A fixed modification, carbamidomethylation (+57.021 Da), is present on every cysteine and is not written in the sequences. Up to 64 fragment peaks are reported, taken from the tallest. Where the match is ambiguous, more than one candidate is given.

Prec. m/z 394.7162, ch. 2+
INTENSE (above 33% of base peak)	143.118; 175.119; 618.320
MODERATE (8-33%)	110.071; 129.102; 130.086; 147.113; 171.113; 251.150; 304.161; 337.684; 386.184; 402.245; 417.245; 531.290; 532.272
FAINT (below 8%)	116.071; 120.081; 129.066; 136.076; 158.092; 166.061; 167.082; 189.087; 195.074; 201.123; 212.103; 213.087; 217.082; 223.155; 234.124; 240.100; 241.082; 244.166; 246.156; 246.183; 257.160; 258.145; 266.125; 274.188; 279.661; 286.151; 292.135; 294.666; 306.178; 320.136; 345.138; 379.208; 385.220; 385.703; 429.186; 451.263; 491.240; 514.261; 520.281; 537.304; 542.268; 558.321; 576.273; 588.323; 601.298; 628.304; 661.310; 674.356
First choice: AVSEQVR
Probability: 98%
Formula: C32H57N11O12 | Theoretical neutral mass: 787.4188 Da | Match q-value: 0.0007 | Organism: Mus musculus
Peak assignments: y5 (618.320) | a2 (143.118) | y1 (175.119) | b2 (171.113) | y3 (402.245) | y4 (531.290) | y1-NH3 (158.092) | internal-SEQ (345.138) | y3-NH3 (385.220) | y4-NH3 (514.261) | internal-SE (217.082) | y5-NH3 (601.298) | y2-NH3 (257.160) | y2 (274.188) | internal-SE-CO (189.087) | b3 (258.145)

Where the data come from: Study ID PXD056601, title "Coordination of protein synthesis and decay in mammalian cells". Sample species: Mus musculus. Enzymatic digestion was performed using trypsin. Instrument: Orbitrap Exploris 480 (fragmentation by HCD).